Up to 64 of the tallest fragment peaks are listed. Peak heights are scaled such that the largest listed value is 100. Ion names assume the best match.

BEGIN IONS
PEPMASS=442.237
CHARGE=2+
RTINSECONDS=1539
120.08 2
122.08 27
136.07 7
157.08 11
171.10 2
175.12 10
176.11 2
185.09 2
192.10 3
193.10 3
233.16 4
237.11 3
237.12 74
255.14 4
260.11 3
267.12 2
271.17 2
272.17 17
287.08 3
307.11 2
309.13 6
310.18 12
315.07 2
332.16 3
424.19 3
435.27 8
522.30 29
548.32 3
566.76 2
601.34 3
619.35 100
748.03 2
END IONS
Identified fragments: y1 +R at 175.12; y3 +FL at 435.27; y4 +S at 522.30; y5 +P at 619.35; y5^2 at 310.18; y2-NH3 at 271.17; y5-H2O at 601.34; a2 at 237.12; int(PS) at 185.09; int(PSF) at 332.16; immonium F at 120.08; immonium Y at 136.07
Top hit: TYPSFLR
Confidence: confident, 98%
Molecular formula: C42H62N10O11
Theoretical neutral mass: 882.4600 Da
Cleavages seen: 4 of 6

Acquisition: The sample material stems from Spironucleus salmonicida. Recorded for this sample: extract: native anti-HA co-immunoprecipitation eluate. The digest was prepared with trypsin. Spectra were acquired on Orbitrap Fusion Lumos.